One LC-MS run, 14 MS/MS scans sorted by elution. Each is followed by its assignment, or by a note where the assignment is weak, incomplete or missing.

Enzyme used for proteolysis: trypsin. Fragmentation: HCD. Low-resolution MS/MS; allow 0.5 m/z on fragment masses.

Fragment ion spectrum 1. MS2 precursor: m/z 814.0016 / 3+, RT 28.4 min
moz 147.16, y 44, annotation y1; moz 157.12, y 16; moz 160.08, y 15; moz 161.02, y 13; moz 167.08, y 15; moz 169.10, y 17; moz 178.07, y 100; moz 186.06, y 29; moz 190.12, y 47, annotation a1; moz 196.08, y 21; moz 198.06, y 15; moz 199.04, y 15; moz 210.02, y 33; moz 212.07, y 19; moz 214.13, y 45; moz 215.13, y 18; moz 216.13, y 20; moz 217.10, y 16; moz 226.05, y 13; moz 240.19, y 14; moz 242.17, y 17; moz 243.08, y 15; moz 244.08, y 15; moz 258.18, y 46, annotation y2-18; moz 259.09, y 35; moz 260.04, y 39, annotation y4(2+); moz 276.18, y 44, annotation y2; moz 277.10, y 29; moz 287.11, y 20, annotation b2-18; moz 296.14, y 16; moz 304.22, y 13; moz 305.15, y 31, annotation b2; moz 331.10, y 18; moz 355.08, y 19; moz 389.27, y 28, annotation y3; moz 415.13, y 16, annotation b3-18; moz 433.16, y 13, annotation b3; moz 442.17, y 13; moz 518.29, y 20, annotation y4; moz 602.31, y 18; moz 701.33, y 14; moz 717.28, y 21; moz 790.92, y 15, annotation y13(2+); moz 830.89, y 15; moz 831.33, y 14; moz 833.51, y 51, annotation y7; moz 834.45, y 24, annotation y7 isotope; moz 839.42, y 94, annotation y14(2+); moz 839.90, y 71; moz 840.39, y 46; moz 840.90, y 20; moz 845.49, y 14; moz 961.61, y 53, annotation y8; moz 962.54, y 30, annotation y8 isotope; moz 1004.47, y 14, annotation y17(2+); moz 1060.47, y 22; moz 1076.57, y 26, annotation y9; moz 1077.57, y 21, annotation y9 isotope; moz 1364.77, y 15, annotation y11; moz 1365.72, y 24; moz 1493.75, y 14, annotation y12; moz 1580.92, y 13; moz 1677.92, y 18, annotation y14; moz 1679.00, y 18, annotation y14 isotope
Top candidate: [Carbamidomethyl]-C[Carbamidomethyl]SQSENPSEC[Carbamidomethyl]QDKGEEELEK - likely, 70%; something else - unlikely, 30%

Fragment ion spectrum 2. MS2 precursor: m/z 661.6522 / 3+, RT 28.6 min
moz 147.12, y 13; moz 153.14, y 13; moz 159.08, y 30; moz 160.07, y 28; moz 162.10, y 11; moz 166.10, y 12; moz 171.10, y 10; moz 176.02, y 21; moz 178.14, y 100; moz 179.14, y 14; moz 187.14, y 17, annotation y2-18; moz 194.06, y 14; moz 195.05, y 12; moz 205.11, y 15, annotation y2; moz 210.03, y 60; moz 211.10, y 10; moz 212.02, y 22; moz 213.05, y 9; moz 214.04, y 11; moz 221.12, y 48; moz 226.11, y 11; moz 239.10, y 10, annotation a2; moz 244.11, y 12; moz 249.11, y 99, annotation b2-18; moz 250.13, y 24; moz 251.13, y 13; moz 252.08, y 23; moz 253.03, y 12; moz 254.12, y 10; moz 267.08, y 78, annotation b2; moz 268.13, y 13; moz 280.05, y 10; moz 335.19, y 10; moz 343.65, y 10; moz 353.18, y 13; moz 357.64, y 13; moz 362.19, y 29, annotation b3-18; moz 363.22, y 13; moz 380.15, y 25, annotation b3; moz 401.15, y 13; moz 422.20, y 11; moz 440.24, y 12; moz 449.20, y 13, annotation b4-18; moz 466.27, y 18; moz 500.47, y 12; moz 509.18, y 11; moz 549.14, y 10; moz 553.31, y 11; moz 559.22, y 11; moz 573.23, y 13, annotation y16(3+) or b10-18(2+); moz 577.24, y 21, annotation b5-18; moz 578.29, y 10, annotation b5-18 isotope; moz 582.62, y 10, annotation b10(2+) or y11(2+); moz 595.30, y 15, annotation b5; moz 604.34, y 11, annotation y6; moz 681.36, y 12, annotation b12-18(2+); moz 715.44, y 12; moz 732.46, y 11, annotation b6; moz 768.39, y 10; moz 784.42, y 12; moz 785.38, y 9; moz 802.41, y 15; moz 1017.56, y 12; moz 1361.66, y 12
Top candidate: EHLSQHSSQETDKLASVS - probable, 90%

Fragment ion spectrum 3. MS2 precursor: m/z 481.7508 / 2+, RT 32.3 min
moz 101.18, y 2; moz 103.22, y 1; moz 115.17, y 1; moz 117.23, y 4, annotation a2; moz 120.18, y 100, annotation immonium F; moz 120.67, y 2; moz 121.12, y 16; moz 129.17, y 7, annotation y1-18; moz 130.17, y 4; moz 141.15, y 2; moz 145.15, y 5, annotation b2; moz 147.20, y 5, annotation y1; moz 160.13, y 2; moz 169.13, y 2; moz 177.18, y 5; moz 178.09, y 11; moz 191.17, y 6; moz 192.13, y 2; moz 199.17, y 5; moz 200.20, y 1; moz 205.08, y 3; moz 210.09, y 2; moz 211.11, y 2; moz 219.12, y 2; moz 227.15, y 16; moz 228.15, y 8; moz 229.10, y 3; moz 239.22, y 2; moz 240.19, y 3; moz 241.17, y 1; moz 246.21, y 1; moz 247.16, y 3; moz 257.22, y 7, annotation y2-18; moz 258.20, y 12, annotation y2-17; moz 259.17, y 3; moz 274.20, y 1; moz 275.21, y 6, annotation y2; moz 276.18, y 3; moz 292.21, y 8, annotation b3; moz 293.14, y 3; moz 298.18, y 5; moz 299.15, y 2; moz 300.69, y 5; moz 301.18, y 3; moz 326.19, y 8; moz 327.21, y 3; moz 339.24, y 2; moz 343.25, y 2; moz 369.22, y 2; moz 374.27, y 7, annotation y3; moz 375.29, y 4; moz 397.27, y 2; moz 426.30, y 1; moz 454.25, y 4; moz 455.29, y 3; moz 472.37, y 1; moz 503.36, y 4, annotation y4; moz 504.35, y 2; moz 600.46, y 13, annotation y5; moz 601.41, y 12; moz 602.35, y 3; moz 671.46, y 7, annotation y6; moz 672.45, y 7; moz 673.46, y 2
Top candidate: SGFAPEVQK - confident, 99%

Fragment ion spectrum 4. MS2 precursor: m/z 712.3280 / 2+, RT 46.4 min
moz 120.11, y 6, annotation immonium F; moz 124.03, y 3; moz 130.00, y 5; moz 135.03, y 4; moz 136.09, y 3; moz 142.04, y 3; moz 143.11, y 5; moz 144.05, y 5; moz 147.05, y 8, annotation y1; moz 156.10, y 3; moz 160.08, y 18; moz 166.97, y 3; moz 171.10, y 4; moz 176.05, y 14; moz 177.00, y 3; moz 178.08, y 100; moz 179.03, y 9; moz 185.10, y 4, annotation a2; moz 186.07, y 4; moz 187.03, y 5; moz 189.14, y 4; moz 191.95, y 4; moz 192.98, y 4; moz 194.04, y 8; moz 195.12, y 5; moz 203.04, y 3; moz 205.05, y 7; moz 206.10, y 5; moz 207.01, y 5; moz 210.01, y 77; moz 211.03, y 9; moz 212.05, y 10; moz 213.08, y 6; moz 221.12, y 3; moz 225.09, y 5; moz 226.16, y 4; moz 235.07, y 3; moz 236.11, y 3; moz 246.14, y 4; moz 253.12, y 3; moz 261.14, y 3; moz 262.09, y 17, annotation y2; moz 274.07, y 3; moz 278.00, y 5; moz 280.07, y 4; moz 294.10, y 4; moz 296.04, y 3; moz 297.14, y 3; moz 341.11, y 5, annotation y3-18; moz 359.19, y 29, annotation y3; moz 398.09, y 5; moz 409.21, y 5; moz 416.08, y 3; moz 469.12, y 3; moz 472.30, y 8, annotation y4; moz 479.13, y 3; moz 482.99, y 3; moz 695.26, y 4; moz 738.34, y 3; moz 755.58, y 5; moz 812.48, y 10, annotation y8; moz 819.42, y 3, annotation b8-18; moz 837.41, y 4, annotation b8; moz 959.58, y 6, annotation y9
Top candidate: DPN[Deamidated]HFGPADLPDK - probable, 95%

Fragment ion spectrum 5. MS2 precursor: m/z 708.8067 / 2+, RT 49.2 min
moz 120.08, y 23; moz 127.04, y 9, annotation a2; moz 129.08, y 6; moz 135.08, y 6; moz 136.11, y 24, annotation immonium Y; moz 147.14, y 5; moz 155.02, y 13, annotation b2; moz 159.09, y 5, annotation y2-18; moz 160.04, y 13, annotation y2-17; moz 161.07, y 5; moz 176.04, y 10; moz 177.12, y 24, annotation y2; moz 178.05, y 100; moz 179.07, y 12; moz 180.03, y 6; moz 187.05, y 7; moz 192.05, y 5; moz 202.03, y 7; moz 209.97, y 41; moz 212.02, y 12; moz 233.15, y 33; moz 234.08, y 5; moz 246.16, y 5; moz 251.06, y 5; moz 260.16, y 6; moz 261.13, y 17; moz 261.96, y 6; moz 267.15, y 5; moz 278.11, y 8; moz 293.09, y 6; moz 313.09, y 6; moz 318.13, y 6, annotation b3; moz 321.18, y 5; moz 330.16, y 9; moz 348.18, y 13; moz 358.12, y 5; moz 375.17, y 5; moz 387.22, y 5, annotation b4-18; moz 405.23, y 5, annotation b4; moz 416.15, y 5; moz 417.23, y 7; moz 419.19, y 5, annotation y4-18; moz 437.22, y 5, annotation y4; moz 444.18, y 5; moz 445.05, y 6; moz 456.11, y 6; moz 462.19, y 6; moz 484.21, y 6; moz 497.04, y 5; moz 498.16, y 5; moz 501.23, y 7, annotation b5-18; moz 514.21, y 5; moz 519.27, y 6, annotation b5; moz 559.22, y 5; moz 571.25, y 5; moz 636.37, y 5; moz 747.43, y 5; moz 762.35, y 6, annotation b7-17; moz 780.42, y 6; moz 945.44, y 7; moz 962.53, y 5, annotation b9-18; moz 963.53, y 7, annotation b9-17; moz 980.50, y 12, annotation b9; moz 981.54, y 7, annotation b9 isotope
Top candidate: GPYSNPYSNPYSA - confident, 99%

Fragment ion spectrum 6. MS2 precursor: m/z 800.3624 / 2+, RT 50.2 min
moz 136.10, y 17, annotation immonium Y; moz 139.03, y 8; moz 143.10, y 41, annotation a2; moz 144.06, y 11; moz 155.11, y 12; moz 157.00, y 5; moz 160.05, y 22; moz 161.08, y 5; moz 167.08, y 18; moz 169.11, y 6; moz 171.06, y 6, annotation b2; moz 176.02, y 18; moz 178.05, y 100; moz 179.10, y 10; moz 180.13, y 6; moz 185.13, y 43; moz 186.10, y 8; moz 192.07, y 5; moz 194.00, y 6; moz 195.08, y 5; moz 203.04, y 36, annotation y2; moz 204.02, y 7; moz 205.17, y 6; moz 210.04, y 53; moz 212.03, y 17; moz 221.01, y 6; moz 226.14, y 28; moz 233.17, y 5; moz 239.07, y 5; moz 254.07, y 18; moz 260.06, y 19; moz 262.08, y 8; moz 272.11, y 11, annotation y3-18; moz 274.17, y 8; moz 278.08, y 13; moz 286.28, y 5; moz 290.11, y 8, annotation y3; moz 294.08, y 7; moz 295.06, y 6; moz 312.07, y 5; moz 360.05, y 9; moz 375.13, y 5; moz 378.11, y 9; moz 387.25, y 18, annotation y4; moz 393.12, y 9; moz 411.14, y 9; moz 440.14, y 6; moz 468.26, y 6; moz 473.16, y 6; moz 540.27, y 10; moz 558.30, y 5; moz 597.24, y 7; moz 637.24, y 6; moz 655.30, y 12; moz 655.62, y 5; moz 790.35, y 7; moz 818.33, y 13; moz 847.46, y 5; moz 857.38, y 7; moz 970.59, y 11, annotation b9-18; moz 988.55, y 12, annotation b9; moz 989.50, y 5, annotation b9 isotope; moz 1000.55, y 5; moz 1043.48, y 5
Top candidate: LGPPSEEDYPQPSSP - likely, 80%; something else - unlikely, 20%

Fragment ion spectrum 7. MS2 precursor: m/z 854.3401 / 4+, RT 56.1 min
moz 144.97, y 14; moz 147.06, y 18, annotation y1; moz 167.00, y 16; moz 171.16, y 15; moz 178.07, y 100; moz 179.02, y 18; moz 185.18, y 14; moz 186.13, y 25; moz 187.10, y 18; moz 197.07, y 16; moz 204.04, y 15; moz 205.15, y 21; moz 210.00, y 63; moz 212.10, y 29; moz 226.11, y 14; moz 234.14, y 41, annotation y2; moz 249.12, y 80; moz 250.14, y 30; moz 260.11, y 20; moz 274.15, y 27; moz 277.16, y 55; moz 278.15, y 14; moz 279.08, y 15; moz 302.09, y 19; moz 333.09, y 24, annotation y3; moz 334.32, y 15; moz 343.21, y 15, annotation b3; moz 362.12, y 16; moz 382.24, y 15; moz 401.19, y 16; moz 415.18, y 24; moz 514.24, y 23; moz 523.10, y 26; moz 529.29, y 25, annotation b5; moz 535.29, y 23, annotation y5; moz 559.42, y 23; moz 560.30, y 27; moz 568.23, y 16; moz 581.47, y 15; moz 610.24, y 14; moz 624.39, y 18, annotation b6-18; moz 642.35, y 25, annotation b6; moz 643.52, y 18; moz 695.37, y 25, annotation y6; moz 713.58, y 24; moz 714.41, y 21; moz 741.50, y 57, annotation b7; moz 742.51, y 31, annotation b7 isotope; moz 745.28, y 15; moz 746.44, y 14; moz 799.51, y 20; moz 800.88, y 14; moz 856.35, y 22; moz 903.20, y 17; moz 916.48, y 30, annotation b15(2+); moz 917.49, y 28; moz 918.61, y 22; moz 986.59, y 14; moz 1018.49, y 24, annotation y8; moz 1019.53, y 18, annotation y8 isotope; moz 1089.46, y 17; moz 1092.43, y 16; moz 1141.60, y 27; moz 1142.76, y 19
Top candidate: KVDADLVC[Carbamidomethyl]PDFC[Carbamidomethyl]C[Carbamidomethyl]GH[Carbamidomethyl]C[Carbamidomethyl]YNQYC[Carbamidomethyl]C[Carbamidomethyl]SDVSK - unlikely, 30%; something else - likely, 70%

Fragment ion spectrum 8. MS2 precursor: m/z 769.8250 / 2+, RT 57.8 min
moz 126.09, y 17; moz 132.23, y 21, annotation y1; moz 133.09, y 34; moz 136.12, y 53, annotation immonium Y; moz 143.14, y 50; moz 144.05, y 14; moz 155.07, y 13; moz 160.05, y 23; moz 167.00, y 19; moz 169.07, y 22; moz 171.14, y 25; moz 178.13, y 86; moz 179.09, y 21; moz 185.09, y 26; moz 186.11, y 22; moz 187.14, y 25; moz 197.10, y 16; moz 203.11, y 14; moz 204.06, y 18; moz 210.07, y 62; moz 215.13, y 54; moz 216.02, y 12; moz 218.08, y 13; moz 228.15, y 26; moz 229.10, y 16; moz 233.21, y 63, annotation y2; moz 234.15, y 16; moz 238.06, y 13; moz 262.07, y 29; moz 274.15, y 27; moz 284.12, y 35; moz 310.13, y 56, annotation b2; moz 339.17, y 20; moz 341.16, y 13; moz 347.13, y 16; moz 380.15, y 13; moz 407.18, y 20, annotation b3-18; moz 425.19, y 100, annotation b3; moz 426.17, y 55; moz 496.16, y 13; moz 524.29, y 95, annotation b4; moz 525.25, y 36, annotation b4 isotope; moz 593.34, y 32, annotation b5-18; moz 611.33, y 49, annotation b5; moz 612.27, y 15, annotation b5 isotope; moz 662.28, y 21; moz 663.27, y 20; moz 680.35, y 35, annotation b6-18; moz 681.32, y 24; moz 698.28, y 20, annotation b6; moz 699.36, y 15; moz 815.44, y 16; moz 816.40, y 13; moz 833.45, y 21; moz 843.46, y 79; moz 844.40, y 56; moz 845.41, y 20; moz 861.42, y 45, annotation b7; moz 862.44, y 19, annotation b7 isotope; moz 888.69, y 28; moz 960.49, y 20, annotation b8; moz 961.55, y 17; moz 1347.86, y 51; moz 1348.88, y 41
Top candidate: [Carbamidomethyl]-DHDVSSYVEGC[Carbamidomethyl]TL - possible, 60%; DH[Carbamidomethyl]DVSSYVEGC[Carbamidomethyl]TL - unlikely, 15%; something else - unlikely, 25%
The fragments leave the site open.

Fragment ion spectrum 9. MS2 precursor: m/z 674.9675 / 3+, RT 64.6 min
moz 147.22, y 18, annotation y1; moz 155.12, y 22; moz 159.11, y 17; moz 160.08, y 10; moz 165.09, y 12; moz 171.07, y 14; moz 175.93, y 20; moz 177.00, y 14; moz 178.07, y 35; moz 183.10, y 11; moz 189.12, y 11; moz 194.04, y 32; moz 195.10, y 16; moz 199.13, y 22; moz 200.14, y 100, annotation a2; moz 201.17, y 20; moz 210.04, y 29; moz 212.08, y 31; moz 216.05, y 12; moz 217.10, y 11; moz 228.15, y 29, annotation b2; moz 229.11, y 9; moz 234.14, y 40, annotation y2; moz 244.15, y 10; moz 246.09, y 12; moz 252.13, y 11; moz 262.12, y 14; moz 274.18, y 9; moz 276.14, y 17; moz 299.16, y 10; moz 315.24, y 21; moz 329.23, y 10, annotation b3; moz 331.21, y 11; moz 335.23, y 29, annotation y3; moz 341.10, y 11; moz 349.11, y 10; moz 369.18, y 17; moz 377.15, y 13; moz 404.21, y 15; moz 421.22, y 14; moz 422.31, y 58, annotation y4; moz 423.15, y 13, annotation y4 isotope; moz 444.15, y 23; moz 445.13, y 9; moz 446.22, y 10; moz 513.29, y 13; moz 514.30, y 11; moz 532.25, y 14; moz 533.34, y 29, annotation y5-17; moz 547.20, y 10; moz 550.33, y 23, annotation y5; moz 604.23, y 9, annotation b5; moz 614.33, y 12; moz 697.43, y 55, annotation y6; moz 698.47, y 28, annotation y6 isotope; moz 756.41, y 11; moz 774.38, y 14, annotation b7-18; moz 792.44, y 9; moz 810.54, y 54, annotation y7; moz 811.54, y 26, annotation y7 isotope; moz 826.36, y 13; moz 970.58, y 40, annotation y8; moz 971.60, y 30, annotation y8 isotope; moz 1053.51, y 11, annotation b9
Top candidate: [Carbamidomethyl]-AVTDC[Carbamidomethyl]TSNFC[Carbamidomethyl]LFQSTSK - likely, 70%; something else - unlikely, 30%

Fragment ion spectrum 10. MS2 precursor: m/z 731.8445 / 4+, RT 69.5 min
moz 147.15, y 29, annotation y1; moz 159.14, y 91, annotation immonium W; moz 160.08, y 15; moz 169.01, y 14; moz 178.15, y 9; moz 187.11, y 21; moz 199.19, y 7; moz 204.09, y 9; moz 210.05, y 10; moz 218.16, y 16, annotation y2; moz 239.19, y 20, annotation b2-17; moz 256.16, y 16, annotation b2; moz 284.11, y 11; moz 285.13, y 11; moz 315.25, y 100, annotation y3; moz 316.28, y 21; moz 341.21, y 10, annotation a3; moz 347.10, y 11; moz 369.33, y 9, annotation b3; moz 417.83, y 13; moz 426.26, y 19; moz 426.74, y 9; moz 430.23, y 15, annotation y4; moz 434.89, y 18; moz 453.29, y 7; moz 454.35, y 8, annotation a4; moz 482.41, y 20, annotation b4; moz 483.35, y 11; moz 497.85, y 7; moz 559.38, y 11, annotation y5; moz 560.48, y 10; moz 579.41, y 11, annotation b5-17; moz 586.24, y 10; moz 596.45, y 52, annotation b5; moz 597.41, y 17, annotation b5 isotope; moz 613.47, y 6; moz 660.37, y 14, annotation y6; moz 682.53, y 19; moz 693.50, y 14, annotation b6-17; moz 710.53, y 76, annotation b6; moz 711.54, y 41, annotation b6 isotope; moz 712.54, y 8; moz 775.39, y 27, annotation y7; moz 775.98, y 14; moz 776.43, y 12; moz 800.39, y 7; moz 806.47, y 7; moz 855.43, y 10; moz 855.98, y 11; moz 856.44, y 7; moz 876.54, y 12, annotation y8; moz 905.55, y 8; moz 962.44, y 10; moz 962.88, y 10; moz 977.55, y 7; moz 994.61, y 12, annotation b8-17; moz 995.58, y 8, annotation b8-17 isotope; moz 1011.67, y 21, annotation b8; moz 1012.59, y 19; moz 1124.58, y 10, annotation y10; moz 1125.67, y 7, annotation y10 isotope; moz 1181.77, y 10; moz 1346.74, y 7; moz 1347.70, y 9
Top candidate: VRLLNNWDVC[Carbamidomethyl]ADM[Carbamidomethyl]VGTFTDTEDPAK - possible, 45%; VRLLNNWDVC[Carbamidomethyl]AD[Carbamidomethyl]MVGTFTDTEDPAK - unlikely, 25%; something else - unlikely, 30%
The fragments leave the site open.

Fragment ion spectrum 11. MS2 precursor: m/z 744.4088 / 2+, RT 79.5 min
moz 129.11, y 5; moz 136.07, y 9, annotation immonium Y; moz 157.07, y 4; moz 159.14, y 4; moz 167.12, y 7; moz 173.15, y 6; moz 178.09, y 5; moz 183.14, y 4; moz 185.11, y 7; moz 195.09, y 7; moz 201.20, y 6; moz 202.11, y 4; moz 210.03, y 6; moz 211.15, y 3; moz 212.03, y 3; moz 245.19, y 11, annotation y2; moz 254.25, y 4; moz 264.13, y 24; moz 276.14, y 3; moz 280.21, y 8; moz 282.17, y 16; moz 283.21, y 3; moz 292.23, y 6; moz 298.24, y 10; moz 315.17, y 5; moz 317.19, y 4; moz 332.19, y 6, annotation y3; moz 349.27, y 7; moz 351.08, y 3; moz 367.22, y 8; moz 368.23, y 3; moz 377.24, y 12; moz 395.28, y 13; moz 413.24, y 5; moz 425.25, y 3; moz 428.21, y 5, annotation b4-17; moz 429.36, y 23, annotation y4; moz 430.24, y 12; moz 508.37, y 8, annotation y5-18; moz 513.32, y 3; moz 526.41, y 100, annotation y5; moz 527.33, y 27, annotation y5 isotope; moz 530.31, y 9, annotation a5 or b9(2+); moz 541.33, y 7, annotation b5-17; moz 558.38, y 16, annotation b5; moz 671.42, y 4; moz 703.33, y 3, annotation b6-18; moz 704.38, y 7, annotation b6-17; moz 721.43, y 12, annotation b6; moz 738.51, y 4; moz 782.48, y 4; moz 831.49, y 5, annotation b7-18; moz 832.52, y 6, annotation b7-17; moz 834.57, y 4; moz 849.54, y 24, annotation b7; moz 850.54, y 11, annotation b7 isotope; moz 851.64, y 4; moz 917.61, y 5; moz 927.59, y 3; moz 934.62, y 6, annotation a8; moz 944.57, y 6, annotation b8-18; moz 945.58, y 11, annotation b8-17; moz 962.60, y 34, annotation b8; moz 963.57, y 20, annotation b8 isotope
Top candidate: KDSNLYQLPPSLL - confident, 99%

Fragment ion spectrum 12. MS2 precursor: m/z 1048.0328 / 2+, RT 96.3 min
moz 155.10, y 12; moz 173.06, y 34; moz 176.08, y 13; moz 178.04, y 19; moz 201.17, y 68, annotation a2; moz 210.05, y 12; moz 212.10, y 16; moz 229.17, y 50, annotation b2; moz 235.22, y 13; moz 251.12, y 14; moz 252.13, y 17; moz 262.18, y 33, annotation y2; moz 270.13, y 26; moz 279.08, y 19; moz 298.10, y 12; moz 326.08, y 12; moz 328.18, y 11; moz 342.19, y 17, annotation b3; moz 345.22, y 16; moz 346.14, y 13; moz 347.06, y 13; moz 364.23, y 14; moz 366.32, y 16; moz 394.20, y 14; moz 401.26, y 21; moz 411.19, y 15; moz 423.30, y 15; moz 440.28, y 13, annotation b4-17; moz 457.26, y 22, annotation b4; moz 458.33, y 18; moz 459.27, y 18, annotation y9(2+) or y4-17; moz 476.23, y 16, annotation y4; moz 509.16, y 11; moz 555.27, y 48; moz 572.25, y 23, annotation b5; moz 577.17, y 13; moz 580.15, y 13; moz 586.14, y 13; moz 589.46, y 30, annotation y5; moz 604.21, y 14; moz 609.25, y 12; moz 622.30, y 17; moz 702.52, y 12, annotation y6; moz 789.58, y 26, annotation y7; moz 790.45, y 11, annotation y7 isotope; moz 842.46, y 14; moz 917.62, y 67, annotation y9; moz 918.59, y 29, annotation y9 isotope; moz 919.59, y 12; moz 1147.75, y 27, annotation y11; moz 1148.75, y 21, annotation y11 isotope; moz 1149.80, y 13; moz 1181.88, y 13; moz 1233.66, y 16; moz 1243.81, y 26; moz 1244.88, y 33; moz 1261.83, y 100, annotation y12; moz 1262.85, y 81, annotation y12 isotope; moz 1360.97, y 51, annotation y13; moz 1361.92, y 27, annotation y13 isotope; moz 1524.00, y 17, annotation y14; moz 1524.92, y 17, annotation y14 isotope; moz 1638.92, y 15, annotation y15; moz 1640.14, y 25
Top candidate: DLLDDYVNTQ[Deamidated]GASLLTLSR - likely, 80%; DLLDDYVN[Deamidated]TQGASLLTLSR - unlikely, 15%
The fragments leave the site open.

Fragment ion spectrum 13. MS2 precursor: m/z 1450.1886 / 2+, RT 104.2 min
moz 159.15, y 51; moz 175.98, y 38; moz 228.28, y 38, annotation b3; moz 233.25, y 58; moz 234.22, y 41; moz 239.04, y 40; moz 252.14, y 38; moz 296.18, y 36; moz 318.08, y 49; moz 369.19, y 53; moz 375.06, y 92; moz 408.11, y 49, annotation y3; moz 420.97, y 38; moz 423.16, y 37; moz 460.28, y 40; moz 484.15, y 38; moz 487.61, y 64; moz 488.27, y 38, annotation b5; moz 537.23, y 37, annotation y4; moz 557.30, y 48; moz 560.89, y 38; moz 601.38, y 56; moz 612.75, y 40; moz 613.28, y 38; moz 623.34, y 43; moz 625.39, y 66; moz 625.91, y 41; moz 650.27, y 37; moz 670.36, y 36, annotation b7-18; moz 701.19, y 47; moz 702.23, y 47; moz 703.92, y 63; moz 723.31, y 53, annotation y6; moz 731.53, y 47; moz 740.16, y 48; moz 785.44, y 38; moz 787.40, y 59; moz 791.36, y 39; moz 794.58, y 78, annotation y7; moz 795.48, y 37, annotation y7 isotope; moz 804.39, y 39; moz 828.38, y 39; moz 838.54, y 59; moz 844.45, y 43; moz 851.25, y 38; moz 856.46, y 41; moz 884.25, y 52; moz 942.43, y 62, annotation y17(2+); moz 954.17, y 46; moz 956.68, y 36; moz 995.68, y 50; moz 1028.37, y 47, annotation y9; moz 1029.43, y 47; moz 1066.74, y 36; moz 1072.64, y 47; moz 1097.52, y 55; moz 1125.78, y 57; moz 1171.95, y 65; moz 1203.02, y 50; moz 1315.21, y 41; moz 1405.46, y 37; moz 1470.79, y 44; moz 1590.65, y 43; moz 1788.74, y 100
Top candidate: LGGLM[Oxidation]EADVNEEGVQEALSFAVSEFNK - likely, 65%; something else - unlikely, 35%

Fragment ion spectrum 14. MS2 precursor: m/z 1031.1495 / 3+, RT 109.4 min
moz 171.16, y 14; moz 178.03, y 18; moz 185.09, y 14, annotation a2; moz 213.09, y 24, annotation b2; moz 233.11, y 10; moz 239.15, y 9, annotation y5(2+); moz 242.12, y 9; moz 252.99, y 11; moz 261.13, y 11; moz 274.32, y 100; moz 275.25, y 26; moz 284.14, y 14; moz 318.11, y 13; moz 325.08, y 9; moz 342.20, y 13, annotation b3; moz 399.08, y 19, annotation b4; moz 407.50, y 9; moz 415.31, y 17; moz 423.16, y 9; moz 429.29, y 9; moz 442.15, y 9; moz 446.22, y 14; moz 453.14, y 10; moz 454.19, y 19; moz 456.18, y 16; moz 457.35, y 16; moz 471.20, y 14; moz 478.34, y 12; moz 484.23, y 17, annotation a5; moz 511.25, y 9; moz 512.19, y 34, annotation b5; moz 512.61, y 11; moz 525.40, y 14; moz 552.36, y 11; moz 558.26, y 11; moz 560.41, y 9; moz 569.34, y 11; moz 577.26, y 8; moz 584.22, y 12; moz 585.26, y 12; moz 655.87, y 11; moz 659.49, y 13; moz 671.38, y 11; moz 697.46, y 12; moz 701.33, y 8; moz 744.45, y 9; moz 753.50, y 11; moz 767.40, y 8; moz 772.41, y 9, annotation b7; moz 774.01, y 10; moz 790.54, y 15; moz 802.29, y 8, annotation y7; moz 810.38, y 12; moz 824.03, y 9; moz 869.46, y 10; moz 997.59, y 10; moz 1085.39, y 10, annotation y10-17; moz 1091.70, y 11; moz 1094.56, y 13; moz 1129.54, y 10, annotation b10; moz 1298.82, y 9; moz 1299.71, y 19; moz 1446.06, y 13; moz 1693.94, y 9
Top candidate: DPEGLFLQDNIVAEFSVDENGH[Carbamidomethyl]MSATAK - unlikely, 15%; DPEGLFLQDNIVAEFSVDENGHM[Carbamidomethyl]SATAK - unlikely, 10%; something else - likely, 75%
The fragments leave the site open.